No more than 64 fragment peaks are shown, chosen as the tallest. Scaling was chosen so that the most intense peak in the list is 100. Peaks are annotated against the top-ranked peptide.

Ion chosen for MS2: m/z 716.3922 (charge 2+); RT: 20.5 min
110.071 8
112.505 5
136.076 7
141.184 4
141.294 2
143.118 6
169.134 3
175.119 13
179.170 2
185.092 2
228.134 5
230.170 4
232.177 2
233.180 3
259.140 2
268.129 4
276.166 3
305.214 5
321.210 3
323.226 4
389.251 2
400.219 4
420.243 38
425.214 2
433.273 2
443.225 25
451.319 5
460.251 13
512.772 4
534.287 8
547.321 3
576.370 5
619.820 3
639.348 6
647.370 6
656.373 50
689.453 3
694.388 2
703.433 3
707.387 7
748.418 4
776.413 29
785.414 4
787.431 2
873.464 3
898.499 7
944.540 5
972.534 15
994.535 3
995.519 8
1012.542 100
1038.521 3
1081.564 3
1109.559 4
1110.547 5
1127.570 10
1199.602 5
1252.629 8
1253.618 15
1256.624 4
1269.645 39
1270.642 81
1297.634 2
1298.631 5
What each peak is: 175.119 y1; 276.166 y2; 460.251 y4; 656.373 y6; 785.414 y7; 898.499 y8; 1012.542 y9; 420.243 b1; 534.287 b2; 647.370 b3; 776.413 b4; 873.464 b5; 972.534 b6; 259.140 y2-NH3; 443.225 y4-NH3; 639.348 y6-NH3; 994.535 y9-H2O; 995.519 y9-NH3; 748.418 a4; 944.540 a6; 707.387 precursor-H2O++; 185.092 internal PS; 228.134 internal NL; 305.214 tag ion
Rank 1: [TMTpro]-N[Deamidated]NLEPVPSTR (confidence 99%)
Mods: a TMTpro tag on the N-terminus and deamidation on N1
Elemental formula: C55[13C]7H103N15[15N]2O21
Error: +0.6 ppm
Backbone bonds with an ion: 8 of 9
Species: Mus musculus
Measured neutral mass: 1430.770 Da
Order not fixed by the main ion series: P7-S8

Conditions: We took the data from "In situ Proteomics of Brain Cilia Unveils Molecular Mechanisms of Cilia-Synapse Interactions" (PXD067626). The biological material was derived from Mus musculus. The sample: extract: streptavidin-enriched biotinylated proteins; fraction: fraction 2. Digestion: trypsin. Fragmentation was done with HCD.